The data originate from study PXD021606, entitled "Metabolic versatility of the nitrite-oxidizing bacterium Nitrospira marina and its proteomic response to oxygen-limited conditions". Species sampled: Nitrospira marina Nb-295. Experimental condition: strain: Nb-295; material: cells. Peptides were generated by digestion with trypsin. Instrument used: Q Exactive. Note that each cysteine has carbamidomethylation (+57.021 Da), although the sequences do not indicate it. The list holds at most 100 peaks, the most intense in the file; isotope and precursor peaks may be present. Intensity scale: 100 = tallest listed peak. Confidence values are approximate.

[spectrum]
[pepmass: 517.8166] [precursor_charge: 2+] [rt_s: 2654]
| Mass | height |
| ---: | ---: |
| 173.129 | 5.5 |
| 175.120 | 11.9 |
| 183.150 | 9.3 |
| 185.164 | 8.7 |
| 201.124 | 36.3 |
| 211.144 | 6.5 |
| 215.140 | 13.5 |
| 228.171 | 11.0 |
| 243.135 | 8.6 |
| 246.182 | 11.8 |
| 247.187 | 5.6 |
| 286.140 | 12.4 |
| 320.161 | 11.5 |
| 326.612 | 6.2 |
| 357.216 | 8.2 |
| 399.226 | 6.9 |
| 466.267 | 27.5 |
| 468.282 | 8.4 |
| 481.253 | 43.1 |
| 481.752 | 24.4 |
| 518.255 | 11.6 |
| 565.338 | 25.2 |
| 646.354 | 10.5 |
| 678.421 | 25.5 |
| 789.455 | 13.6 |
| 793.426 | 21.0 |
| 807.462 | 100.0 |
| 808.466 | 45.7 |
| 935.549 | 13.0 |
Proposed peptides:
1. VKELVGYVK [99%]
Modified residues: none
Formula: C49H83N11O13
Calculated mass: 1033.6172 Da
Precursor error: +1.4 ppm
Bond coverage: 6 of 8
Residues whose order the peaks leave open: G6-Y7, V8-K9
Ion assignments: y2 (246.182), y4 (466.267), y5 (565.338), y6 (678.421), y7 (807.462), y8 (935.549), y8^2 (468.282), b2 (228.171), b3 (357.216), b7 (789.455), b2-17 (211.144), int(EL-28) (215.140), int(EL) (243.135), int(VGY) (320.161), int(ELVG) (399.226), y7+i (808.466)